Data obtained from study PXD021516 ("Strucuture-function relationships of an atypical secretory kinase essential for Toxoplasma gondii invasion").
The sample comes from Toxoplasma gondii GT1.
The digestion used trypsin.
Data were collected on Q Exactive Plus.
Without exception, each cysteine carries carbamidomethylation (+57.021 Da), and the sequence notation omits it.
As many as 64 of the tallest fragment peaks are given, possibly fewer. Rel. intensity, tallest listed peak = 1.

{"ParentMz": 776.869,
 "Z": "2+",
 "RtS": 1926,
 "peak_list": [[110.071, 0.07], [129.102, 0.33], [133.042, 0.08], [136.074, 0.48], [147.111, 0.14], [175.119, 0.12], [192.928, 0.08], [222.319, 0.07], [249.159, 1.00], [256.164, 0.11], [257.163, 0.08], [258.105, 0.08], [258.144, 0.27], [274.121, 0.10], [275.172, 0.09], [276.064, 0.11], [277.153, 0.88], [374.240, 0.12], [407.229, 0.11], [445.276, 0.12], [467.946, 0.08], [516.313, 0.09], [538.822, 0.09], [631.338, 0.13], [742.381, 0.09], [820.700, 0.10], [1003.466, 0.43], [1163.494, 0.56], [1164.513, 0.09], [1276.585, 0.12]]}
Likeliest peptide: LYICDEQDAAVQK
Probability correct: 99%
Mods: only the fixed ones; Molecular formula: C66H105N17O24S; Backbone bonds with an ion: 9 of 12; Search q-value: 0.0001; From protein: Transporter (TGGT1_240810, A0A125YQS5); Position in protein: 121-133; Protein's organism: Toxoplasma gondii; Stretches of unproven order: L1-Y2, D5-Q7
Assigned peaks:
  129.102 y1-H2O+
  133.042 C(cam) immonium
  136.074 Y immonium
  147.111 y1+
  249.159 a2+
  258.144 y2-NH3+
  274.121 internal-IC
  275.172 y2+
  276.064 internal-CD
  277.153 b2+
  374.240 y3+
  445.276 y4+
  516.313 y5+
  631.338 y6+
  742.381 y7-NH3+
  1003.466 y9+
  1163.494 y10+
  1276.585 y11+